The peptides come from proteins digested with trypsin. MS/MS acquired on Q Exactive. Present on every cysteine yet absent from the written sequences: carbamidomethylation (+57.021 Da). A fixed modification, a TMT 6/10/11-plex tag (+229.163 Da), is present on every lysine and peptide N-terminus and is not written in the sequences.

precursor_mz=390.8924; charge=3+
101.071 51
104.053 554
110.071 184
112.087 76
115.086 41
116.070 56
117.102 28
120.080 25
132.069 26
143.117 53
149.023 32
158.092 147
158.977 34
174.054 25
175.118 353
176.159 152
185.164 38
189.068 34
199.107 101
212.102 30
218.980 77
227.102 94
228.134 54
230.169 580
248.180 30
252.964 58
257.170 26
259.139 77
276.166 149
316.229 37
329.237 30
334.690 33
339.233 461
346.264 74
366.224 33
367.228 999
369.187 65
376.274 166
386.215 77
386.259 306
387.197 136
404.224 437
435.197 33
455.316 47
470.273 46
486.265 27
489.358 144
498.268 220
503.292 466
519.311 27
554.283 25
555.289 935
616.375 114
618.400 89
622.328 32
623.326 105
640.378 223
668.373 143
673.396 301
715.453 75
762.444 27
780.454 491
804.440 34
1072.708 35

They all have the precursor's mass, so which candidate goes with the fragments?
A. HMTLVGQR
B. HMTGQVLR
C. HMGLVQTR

C, sequence HMGLVQTR.

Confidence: 0.99
Fragment ions:
101.071,imm(Q)
104.053,imm(M)
110.071,imm(H)
112.087,imm(R-NH3)
158.092,y1-NH3
175.118,y1
189.068,int. MG
228.134,int. VQ
230.169,cleaved tag
259.139,y2-NH3
276.166,y2
334.690,b4^2+
339.233,a1
367.228,b1
386.215,y3-H2O
387.197,y3-NH3
404.224,y3
470.273,a2
486.265,y4-NH3
498.268,b2
503.292,y4
555.289,b3
616.375,y5
640.378,a4
668.373,b4
673.396,y6
804.440,y7